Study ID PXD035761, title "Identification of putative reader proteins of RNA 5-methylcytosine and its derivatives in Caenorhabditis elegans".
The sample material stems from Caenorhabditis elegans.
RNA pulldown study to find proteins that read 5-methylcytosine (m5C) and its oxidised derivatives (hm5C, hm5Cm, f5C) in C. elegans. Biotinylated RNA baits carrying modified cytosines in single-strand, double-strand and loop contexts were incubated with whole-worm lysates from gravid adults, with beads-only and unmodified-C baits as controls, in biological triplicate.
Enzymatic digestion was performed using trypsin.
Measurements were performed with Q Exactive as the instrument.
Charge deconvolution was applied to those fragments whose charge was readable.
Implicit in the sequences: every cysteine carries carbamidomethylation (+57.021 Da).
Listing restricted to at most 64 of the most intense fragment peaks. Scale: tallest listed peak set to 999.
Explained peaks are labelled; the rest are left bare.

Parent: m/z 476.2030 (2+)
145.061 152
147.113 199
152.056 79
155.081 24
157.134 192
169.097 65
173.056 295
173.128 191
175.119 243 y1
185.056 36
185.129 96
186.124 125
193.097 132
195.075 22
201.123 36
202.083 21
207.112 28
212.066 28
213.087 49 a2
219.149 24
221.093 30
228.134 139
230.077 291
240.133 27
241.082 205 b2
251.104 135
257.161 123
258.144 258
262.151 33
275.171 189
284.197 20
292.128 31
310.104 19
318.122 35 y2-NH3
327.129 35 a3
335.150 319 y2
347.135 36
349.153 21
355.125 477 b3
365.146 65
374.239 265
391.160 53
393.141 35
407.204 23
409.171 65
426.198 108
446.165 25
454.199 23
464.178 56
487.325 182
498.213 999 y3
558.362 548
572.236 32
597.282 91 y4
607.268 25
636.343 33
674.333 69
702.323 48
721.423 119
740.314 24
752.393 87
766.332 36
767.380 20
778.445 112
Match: [Gln->pyro-Glu]-QENVYCR
ID confidence: very strong, 99%
Modified residues: cyclisation to pyroglutamate on the N-terminus
Precursor error: -0.2 ppm
Share of listed intensity explained: 32%
Bonds covered: 5 of 6
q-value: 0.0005
Organism: Caenorhabditis elegans
Neutral mass: 950.391 Da
Order taken from the database: Q1-E2